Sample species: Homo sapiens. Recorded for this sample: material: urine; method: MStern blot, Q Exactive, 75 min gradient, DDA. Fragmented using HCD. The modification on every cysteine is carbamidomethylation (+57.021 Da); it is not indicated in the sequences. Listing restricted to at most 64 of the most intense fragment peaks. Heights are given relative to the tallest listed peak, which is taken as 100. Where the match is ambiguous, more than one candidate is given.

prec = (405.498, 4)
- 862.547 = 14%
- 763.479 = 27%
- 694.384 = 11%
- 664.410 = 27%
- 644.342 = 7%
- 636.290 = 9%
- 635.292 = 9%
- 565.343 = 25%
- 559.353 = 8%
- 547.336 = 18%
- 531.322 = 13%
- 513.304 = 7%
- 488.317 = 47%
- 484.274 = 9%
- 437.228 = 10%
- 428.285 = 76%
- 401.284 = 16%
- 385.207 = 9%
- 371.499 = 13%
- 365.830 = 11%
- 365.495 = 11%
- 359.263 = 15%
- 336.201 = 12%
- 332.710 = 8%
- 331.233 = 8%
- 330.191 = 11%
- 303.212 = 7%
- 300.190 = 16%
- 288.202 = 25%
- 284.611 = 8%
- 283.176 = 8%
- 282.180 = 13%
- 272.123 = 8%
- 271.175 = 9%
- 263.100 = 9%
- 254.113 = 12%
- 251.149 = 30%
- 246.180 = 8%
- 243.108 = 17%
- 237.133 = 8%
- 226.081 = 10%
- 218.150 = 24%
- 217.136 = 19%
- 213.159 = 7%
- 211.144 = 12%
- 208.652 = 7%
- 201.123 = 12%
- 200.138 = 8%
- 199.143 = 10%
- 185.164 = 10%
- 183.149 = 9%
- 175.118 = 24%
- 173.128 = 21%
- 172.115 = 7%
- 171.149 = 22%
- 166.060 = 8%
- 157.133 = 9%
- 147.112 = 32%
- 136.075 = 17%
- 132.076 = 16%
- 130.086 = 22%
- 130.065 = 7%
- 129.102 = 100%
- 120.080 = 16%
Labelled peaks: y1+ +K 147.112, y2+ +A 218.150, y3+ +L 331.233, y4+ +P 428.285, y5+ +H 565.343, y5++ 283.176, y6+ +V 664.410, y6++ 332.710, y7+ +V 763.479, y8+ +V 862.547, y9++ +L 488.317, b6+ 644.342, y1-H2O+ 129.102, y1-NH3+ 130.086, y2-H2O+ 200.138, y2-NH3+ 201.123, a2+ 217.136, internal-PSS-H2O 254.113, internal-PSS 272.123, internal-PLA 282.180, internal-SLV 300.190, internal-VVH 336.201, internal-PSSL 385.207, internal-PSSLV 484.274
First choice: MLKPSSLVVVHPLAK [99%]
Elemental formula: C75H131N19O18S
Calculated mass: 1617.9640 Da
Explained intensity: 52%
Source protein: Pro-epidermal growth factor (EGF, P01133)
Organism: Homo sapiens
Measured neutral mass: 1617.963 Da